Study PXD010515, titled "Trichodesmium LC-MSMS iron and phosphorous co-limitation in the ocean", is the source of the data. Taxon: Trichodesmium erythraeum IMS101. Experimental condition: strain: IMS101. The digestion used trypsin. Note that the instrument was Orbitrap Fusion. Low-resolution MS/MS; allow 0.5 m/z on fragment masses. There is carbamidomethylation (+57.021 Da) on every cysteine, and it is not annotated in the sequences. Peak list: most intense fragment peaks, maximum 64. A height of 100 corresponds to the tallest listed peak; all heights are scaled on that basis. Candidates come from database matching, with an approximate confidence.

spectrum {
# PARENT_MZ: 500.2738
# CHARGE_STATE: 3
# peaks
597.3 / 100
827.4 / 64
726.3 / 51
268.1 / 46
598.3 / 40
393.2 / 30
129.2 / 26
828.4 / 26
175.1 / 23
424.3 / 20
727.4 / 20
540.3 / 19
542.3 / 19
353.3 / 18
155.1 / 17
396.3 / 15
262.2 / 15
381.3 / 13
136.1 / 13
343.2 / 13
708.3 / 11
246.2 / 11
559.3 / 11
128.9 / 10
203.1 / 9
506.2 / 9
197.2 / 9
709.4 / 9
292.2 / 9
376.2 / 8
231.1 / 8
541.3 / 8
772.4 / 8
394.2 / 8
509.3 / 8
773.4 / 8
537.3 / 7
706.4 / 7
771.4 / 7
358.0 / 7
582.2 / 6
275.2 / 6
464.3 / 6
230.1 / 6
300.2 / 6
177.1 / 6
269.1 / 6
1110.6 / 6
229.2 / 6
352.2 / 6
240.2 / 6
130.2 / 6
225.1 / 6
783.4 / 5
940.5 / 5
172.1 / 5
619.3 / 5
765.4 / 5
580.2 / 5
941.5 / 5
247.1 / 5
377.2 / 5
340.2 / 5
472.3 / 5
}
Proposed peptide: YKPGLITEGFFAR
Confidence: very high
Elemental formula: C72H107N17O18; Theoretical neutral mass: 1497.7980 Da; Share of listed intensity explained: 56%; Bond coverage: 10 of 12; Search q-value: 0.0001; Protein match: Uncharacterized protein (Tery_3143, Q10ZQ1); Protein's organism: Trichodesmium erythraeum; Residues whose order the peaks leave open: Y1-K2, G4-L5
Peak assignments: 175.1: y1 | 246.2: y2 | 393.2: y3 | 197.2: y3^2 | 540.3: y4 | 597.3: y5 | 726.3: y6 | 827.4: y7 | 940.5: y8 | 1110.6: y10 | 292.2: b2 | 559.3: b5 | 229.2: y2-17 | 376.2: y3-17 | 580.2: y5-17 | 708.3: y6-18 | 275.2: b2-17 | 542.3: b5-17 | 136.1: Imm-Y | 394.2: y3 iso1 | 598.3: y5 iso1 | 727.4: y6 iso1 | 828.4: y7 iso1